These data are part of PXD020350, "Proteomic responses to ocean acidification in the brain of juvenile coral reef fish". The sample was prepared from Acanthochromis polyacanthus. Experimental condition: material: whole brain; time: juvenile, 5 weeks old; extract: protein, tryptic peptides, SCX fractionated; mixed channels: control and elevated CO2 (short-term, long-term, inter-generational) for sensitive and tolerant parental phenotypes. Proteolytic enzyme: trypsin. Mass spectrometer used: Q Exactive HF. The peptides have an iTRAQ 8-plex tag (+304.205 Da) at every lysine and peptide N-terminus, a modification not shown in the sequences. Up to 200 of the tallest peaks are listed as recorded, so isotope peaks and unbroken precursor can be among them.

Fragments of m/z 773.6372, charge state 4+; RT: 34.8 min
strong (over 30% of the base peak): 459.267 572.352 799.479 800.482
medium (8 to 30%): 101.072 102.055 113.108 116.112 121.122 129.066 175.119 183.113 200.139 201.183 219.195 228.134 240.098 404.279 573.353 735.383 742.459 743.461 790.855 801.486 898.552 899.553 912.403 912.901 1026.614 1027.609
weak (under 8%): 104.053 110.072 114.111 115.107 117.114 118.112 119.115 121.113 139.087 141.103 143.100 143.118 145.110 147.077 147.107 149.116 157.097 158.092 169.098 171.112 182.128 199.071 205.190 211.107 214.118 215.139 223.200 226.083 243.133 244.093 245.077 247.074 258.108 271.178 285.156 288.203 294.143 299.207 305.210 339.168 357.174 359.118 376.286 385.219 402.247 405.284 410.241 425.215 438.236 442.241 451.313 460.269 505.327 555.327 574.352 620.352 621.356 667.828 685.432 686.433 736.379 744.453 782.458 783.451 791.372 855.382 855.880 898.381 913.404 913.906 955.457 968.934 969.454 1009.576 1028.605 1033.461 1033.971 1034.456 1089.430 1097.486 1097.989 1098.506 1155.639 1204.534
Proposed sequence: VTDDARENEMDENLEQVGGIIGNLR
Estimated probability: 0.99
Other candidates: none
Precursor mass error: +0.1 ppm
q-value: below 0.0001
Measured neutral mass: 3090.520 Da
Stretches of unproven order: A5-E9, M10-D11
Annotation: 799.479 (y8); 459.267 (y4); 800.482 (y8 13C); 572.352 (y5); 742.459 (y7); 116.112 (reporter ion); 898.552 (y9); 121.122 (reporter ion); 404.279 (b1); 102.055 (immonium E); 101.072 (immonium Q); 113.108 (reporter ion); 735.383 (b4); 912.403 (b13 2+); 175.119 (y1); 240.098 (internal EQ-H2O); 1026.614 (y10); 200.139 (internal NL-CO); 912.901 (b13 2+ 13C); 899.553 (y9 13C); 228.134 (internal NL); 573.353 (y5 13C); 801.486 (y8 13C2); 743.461 (y7 13C); 790.855 (b11 2+); 1027.609 (y10 13C); 460.269 (y4 13C); 258.108 (internal EQ); 288.203 (y2); 118.112 (reporter ion); 305.210 (whole tag); 913.404 (b13 2+ 13C2); 285.156 (internal QVG); 685.432 (y6); 117.114 (reporter ion); 620.352 (b3); 1033.461 (b15 2+); 243.133 (internal LE); 114.111 (reporter ion); 245.077 (internal DE); 1155.639 (y11); 402.247 (y3); 1097.486 (b16 2+); 855.382 (b12 2+); 226.083 (internal EN-H2O); 1097.989 (b16 2+ 13C); 442.241 (y4-NH3); 855.880 (b12 2+ 13C); 104.053 (immonium M); 385.219 (y3-NH3); 215.139 (internal LE-CO); 1009.576 (y10-NH3); 157.097 (internal VG); 968.934 (b14 2+); 143.118 (internal GI-CO); 244.093 (internal EN); 1033.971 (b15 2+ 13C); 686.433 (y6 13C); 1028.605 (y10 13C2); 357.174 (internal ENL); 667.828 (b9 2+); 505.327 (b2); 339.168 (internal ENL-H2O); 119.115 (reporter ion); 574.352 (y5 13C2); 271.178 (y2-NH3); 621.356 (b3 13C); 158.092 (y1-NH3); 555.327 (y5-NH3); 782.458 (y8-NH3); 115.107 (reporter ion); 359.118 (internal DEN); 405.284 (b1 13C); 913.906 (b13 2+ 13C3); 214.118 (internal VGG); 247.074 (internal MD); 171.112 (internal GI); 121.113 (reporter ion); 376.286 (a1)